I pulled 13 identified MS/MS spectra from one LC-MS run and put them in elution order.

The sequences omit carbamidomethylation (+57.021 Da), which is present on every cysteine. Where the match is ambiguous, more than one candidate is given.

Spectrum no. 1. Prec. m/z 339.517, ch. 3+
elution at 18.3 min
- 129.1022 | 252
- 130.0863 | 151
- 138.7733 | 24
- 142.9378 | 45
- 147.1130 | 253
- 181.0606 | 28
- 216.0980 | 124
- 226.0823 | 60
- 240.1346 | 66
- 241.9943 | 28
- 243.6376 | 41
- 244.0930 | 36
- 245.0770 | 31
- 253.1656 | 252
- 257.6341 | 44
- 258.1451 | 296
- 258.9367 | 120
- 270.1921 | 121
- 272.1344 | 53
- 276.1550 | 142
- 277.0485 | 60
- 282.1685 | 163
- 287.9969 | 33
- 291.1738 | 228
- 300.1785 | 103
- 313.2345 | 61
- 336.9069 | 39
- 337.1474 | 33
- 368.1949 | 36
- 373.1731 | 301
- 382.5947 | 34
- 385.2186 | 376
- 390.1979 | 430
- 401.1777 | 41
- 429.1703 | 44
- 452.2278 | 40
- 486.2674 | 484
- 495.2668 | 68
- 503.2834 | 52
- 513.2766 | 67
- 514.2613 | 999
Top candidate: LRDEINEK - confident
Molecular formula: C42H73N13O16 | Calculated mass: 1015.5298 Da | Protein: Kinesin heavy chain isoform 5A (KIF5A, Q12840) | Species: Homo sapiens
Ions assigned: y1 +K at 147.1130; y2 +E at 276.1550; y3 +N at 390.1979; y4 +I at 503.2834; y7^2+ +RDE at 452.2278; b2 +LR at 270.1921; b3 +D at 385.2186; b4 +E at 514.2613; b4^2+ at 257.6341; y1-18 at 129.1022; y1-17 at 130.0863; y2-18 at 258.1451; y3-17 at 373.1731; b2-17 at 253.1656; b3-17 at 368.1949; a4 at 486.2674; int(NE-28) at 216.0980; int(NE-18) at 226.0823; int(NE) at 244.0930; int(DE) at 245.0770; int(RD) at 272.1344; int(RDE) at 401.1777

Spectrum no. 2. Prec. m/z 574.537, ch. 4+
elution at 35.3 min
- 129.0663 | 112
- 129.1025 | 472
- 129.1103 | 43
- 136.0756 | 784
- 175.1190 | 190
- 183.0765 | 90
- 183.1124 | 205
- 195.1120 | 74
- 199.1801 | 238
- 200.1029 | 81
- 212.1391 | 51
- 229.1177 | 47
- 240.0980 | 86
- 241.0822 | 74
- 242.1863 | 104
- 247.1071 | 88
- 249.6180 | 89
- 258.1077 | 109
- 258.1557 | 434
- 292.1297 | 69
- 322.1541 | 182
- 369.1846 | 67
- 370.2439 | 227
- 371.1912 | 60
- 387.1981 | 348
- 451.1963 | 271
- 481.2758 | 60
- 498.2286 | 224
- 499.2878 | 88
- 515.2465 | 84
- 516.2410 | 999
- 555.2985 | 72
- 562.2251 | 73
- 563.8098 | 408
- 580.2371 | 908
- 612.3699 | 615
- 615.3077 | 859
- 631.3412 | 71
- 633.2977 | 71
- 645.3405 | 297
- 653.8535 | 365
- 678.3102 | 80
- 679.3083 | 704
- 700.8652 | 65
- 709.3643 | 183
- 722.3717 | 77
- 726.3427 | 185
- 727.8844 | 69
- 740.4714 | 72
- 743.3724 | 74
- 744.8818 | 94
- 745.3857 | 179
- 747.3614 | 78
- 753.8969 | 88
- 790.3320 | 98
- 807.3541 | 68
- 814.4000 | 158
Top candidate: KLQEIKEQEYQAQVEEM(+15.99)R - confident
Molecular formula: C97H159N27O35S | Calculated mass: 2294.1213 Da | Protein: Citron Rho-interacting kinase (CIT, O14578) | Species: Homo sapiens
Ions assigned: y1 +R at 175.1190; y2 +M(+15.99) at 322.1541; y3 +E at 451.1963; y4 +E at 580.2371; y5 +V at 679.3083; b2 +KL at 242.1863; b3 +Q at 370.2439; b4 +E at 499.2878; b5 +I at 612.3699; b6 +K at 740.4714; b9^2+ +EQE at 563.8098; b10^2+ +Y at 645.3405; b11^2+ +Q at 709.3643; b12^2+ +A at 744.8818; y2-64 at 258.1557; y3-64 at 387.1981; y4-64 at 516.2410; y4-18 at 562.2251; y5-64 at 615.3077; y6-64 at 743.3724; y6-17 at 790.3320; y7-64 at 814.4000; b4-18 at 481.2758; b9-17^2+ at 555.2985; b11-17^2+ at 700.8652; int(QA) at 200.1029; int(VE) at 229.1177; int(QE-18) at 240.0980; int(QE) at 258.1077; int(YQ) at 292.1297; int(LQE) at 371.1912; int(KEQE) at 515.2465; imm. Y at 136.0756

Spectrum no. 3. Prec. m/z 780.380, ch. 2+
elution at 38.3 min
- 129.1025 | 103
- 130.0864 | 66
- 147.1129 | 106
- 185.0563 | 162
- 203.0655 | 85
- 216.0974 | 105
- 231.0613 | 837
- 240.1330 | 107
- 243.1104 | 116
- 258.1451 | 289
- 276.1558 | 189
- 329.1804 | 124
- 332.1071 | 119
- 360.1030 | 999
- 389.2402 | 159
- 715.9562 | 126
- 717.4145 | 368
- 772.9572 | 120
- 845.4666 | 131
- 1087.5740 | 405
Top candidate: DDEINQQSQLIEK - confident
Molecular formula: C64H106N18O27 | Calculated mass: 1558.7475 Da | Protein: Kinesin heavy chain isoform 5A (KIF5A, Q12840) | Species: Homo sapiens
Ions assigned: y1 +K at 147.1129; y2 +E at 276.1558; y3 +I at 389.2402; y6 +SQL at 717.4145; y7 +Q at 845.4666; y9 +NQ at 1087.5740; b2 +DD at 231.0613; b3 +E at 360.1030; y1-18 at 129.1025; y1-17 at 130.0864; y2-18 at 258.1451; a2 at 203.0655; a3 at 332.1071; int(QS) at 216.0974; int(NQ) at 243.1104; int(SQL) at 329.1804

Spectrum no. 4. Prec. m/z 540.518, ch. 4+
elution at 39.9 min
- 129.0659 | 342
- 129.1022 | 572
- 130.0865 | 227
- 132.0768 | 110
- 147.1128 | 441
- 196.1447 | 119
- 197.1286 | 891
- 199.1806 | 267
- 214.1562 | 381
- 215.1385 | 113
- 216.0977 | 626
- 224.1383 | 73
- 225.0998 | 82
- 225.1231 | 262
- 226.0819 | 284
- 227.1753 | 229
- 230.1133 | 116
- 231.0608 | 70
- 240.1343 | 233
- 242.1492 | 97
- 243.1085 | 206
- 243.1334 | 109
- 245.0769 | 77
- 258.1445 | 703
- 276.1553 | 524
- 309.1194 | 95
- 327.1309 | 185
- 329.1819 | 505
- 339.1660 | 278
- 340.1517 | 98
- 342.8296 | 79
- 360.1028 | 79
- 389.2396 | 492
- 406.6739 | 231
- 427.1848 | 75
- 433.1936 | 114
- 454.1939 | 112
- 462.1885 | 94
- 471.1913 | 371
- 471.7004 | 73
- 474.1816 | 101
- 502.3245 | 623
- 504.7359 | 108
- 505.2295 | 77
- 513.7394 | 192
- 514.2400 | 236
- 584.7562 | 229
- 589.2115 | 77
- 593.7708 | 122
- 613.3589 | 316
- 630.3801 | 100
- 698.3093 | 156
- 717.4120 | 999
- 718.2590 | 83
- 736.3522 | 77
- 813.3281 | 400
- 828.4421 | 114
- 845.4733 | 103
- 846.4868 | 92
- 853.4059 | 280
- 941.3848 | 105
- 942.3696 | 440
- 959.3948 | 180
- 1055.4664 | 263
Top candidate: QLDDKDDEINQQSQLIEK - confident
Molecular formula: C89H147N25O37 | Calculated mass: 2158.0390 Da | Protein: Kinesin heavy chain isoform 5A (KIF5A, Q12840) | Species: Homo sapiens
Ions assigned: y1 +K at 147.1128; y2 +E at 276.1553; y3 +I at 389.2396; y4 +L at 502.3245; y5 +Q at 630.3801; y6 +S at 717.4120; y7 +Q at 845.4733; b2 +QL at 242.1492; b8 at 959.3948; b10^2+ +IN at 593.7708; y1-18 at 129.1022; y1-17 at 130.0865; y2-18 at 258.1445; y5-17 at 613.3589; y7-17 at 828.4421; b2-18 at 224.1383; b2-17 at 225.1231; b3-18 at 339.1660; b3-17 at 340.1517; b4-18 at 454.1939; b7-17 at 813.3281; b7-18^2+ at 406.6739; b8-18 at 941.3848; b8-17 at 942.3696; b8-18^2+ at 471.1913; b10-18^2+ at 584.7562; a2 at 214.1562; a3 at 329.1819; int(LI-28) at 199.1806; int(EI-28) at 215.1385; int(QS) at 216.0977; int(LI) at 227.1753; int(DD) at 231.0608; int(NQ) at 243.1085; int(EI) at 243.1334; int(DE) at 245.0769; int(DDE) at 360.1028; int(DDKD) at 474.1816

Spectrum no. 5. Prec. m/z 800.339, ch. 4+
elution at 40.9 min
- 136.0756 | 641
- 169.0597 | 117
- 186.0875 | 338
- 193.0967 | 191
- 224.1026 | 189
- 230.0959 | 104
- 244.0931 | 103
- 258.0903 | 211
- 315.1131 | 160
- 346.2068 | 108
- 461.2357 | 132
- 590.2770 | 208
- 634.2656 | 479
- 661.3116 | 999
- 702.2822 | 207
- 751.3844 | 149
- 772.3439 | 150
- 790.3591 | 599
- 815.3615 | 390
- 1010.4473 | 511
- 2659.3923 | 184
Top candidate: ANMDNGNATDINDNRSDLPCGYEAEDQAK - fairly confident
Molecular formula: C126H196N40O54S2 | Calculated mass: 3197.3262 Da | Protein: Kinesin heavy chain isoform 5A (KIF5A, Q12840) | Species: Homo sapiens
Ions assigned: y3 +QAK at 346.2068; y4 +D at 461.2357; y5 +E at 590.2770; y6 +A at 661.3116; y7 +E at 790.3591; y9 +GY at 1010.4473; y11^2+ +PC at 634.2656; b2 +AN at 186.0875; y7-18 at 772.3439; b2-17 at 169.0597; int(PC-28) at 230.0959; int(DQ) at 244.0931; int(PC) at 258.0903; int(PCG) at 315.1131; imm. Y at 136.0756

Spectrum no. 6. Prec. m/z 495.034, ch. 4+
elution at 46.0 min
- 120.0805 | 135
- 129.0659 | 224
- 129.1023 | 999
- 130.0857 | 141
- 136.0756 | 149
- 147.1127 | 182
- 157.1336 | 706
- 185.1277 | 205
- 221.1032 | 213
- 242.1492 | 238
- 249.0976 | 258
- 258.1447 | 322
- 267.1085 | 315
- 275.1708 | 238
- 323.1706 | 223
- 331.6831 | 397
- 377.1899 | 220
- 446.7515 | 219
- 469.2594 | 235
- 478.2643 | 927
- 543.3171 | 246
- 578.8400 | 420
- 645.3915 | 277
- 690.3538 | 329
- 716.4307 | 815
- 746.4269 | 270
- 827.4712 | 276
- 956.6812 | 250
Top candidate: EHKAEILALQQALKEQK - fairly confident
Molecular formula: C87H149N25O27 | Calculated mass: 1976.1055 Da | Protein: Citron Rho-interacting kinase (CIT, O14578) | Species: Homo sapiens
Ions assigned: y1 +K at 147.1127; y2 +Q at 275.1708; y5 +LKE at 645.3915; y6 +A at 716.4307; y9^2+ +LQQ at 543.3171; y10^2+ +A at 578.8400; b2 +EH at 267.1085; b8^2+ at 446.7515; y1-18 at 129.1023; y1-17 at 130.0857; y2-17 at 258.1447; y8-17^2+ at 478.2643; b2-18 at 249.0976; b3-18 at 377.1899; b6-18 at 690.3538; int(LA-28) at 157.1336; int(LA) at 185.1277; int(LQ) at 242.1492

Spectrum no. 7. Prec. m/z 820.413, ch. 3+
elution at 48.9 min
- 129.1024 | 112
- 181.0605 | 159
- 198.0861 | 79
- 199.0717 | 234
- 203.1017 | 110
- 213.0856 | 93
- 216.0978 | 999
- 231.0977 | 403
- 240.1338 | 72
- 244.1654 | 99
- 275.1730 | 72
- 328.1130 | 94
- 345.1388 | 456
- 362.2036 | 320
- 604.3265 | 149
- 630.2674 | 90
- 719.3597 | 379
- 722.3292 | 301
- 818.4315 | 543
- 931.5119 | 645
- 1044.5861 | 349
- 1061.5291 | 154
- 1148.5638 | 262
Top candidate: SQEVEEKSQQNQLLVDELSQK - fairly confident
Molecular formula: C102H171N29O41 | Calculated mass: 2458.2187 Da | Protein: Kinesin heavy chain isoform 5A (KIF5A, Q12840) | Species: Homo sapiens
Ions assigned: y2 +QK at 275.1730; y3 +S at 362.2036; y5 +EL at 604.3265; y6 +D at 719.3597; y7 +V at 818.4315; y8 +L at 931.5119; y9 +L at 1044.5861; b2 +SQ at 216.0978; b3 +E at 345.1388; y1-18 at 129.1024; b2-18 at 198.0861; b2-17 at 199.0717; b3-17 at 328.1130; b20-17^2+ at 1148.5638

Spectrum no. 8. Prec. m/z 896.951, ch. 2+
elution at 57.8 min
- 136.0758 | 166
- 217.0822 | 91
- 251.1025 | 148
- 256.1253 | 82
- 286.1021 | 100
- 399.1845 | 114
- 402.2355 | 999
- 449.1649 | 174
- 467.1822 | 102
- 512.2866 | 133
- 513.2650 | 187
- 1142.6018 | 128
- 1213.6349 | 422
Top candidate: YSDTIAELQELQPSAK - fairly confident
Molecular formula: C78H125N19O29 | Calculated mass: 1791.8891 Da | Protein: Citron Rho-interacting kinase (CIT, O14578) | Species: Homo sapiens
Ions assigned: y4 at 402.2355; y10 at 1142.6018; y11 +A at 1213.6349; b2 +YS at 251.1025; b4 +DT at 467.1822; y5-18 at 512.2866; y5-17 at 513.2650; b4-18 at 449.1649; int(DT) at 217.0822; imm. Y at 136.0758

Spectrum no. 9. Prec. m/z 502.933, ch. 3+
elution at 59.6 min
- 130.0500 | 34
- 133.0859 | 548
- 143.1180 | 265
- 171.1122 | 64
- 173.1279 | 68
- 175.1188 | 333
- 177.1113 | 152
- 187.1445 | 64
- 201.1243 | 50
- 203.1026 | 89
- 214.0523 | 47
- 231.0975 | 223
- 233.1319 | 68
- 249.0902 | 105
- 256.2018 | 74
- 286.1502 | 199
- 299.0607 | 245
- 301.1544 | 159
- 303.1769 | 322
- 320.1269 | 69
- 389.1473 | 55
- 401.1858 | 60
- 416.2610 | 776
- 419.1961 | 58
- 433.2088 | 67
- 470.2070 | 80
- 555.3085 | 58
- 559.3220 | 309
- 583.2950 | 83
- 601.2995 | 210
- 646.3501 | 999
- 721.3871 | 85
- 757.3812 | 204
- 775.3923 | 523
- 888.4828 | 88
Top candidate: M(+15.99)LEKKELSEDIR - fairly confident
Molecular formula: C63H111N17O23S | Calculated mass: 1505.7759 Da | Protein: Envoplakin (EVPL, Q92817) | Species: Homo sapiens
Ions assigned: y1 +R at 175.1188; y9^2+ at 559.3220; b5 at 646.3501; b6 +E at 775.3923; b7 +L at 888.4828; y5-18 at 601.2995; y5-18^2+ at 301.1544; b6-18 at 757.3812; a2 at 233.1319; int(LS-28) at 173.1279; int(LS) at 201.1243

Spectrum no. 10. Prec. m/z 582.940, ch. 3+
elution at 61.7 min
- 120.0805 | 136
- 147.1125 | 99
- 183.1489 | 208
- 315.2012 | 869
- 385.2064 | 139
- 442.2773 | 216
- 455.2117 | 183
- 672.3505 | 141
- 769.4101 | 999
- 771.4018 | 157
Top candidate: SDDDGFEIVPIEDPAK - fairly confident
Molecular formula: C76H115N17O30 | Calculated mass: 1745.7996 Da | Protein: pre-rRNA 2'-O-ribose RNA methyltransferase FTSJ3 (FTSJ3, Q8IY81) | Species: Homo sapiens
Ions assigned: y1 +K at 147.1125; y3 +PA at 315.2012; y6 +IED at 672.3505; y7 +P at 769.4101; y7^2+ at 385.2064; int(PIED) at 455.2117; imm. F at 120.0805

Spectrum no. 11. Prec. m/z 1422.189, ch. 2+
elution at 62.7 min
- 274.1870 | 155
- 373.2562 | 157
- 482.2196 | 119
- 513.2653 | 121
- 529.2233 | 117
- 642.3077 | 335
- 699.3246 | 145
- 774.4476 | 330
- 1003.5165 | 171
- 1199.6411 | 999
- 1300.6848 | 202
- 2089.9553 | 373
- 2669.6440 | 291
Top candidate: LAGEEAALGAELCEETPVNDNSSIVVR - fairly confident
Molecular formula: C118H195N33O46S | Calculated mass: 2842.3655 Da | Protein: Kinesin heavy chain isoform 5A (KIF5A, Q12840) | Species: Homo sapiens
Ions assigned: y2 +VR at 274.1870; y3 +V at 373.2562; y7 at 774.4476; y9 +ND at 1003.5165; y11 +PV at 1199.6411; y12 +T at 1300.6848; b7 at 642.3077; b5-18 at 482.2196

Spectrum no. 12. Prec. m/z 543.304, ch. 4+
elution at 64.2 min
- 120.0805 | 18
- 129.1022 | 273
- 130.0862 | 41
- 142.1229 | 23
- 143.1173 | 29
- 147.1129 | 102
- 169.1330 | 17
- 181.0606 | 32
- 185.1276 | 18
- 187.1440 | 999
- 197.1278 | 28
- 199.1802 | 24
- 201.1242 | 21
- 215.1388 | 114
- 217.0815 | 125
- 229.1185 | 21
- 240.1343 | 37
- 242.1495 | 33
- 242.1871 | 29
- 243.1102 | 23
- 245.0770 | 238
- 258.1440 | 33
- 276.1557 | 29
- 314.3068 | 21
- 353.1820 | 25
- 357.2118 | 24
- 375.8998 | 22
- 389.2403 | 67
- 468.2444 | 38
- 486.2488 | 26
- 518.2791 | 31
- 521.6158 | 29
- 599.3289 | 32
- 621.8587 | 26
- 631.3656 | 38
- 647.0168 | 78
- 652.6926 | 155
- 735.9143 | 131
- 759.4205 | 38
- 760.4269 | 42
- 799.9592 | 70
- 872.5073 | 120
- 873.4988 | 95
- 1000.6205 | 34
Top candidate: TIDELKDLNQKLQLELEK - confident
Molecular formula: C95H164N24O33 | Calculated mass: 2169.1893 Da | Protein: Kinesin heavy chain isoform 5A (KIF5A, Q12840) | Species: Homo sapiens
Ions assigned: y1 +K at 147.1129; y2 +E at 276.1557; y3 +L at 389.2403; y4 +E at 518.2791; y5 +L at 631.3656; y6 +Q at 759.4205; y7 +L at 872.5073; y10^2+ +NQK at 621.8587; y12^2+ +DL at 735.9143; y13^2+ +K at 799.9592; y16^3+ +DEL at 652.6926; b2 +TI at 215.1388; y1-18 at 129.1022; y1-17 at 130.0862; y2-18 at 258.1440; b2-18 at 197.1278; a2 at 187.1440; int(ID-28) at 201.1242; int(DE-28) at 217.0815; int(ID) at 229.1185; int(LQ) at 242.1495; int(LK) at 242.1871; int(NQ) at 243.1102; int(DE) at 245.0770; int(LKD) at 357.2118

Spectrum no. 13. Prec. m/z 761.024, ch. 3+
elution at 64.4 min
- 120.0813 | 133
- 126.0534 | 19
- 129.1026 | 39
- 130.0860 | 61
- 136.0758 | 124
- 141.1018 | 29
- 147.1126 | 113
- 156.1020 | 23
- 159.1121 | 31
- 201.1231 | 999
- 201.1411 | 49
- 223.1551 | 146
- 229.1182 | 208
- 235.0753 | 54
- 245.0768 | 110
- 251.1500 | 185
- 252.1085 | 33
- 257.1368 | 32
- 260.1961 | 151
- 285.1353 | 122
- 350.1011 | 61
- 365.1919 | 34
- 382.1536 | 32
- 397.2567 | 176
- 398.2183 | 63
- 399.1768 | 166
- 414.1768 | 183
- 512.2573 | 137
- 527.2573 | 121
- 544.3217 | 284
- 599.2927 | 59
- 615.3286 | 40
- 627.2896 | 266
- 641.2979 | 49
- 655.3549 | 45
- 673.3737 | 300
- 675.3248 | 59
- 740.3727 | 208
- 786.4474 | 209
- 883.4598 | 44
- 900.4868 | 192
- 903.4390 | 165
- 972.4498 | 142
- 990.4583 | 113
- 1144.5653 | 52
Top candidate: DIFNHIYSM(+15.99)DENLEFHIK - confident
Molecular formula: C103H149N25O32S | Calculated mass: 2280.0521 Da | Protein: Kinesin heavy chain isoform 5A (KIF5A, Q12840) | Species: Homo sapiens
Ions assigned: y1 +K at 147.1126; y2 +I at 260.1961; y3 +H at 397.2567; y4 +F at 544.3217; y5 +E at 673.3737; y6 +L at 786.4474; y7 +N at 900.4868; y9 +DE at 1144.5653; b2 +DI at 229.1182; b5 +FNH at 627.2896; b6 +I at 740.3727; b7 +Y at 903.4390; b8 +S at 990.4583; y1-18 at 129.1026; y1-17 at 130.0860; y5-18 at 655.3549; y7-17 at 883.4598; b8-18 at 972.4498; a2 at 201.1231; a5 at 599.2927; int(HI-28) at 223.1551; int(SM(+15.99)) at 235.0753; int(DE) at 245.0768; int(HI) at 251.1500; int(NH) at 252.1085; int(FH) at 285.1353; int(SM(+15.99)D) at 350.1011; int(NHI) at 365.1919; int(FHI) at 398.2183; int(FNH) at 399.1768; int(EFH) at 414.1768; int(LEFH) at 527.2573; imm. F at 120.0813; imm. Y at 136.0758

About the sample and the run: Organism: Homo sapiens. The enzyme used for digestion was trypsin.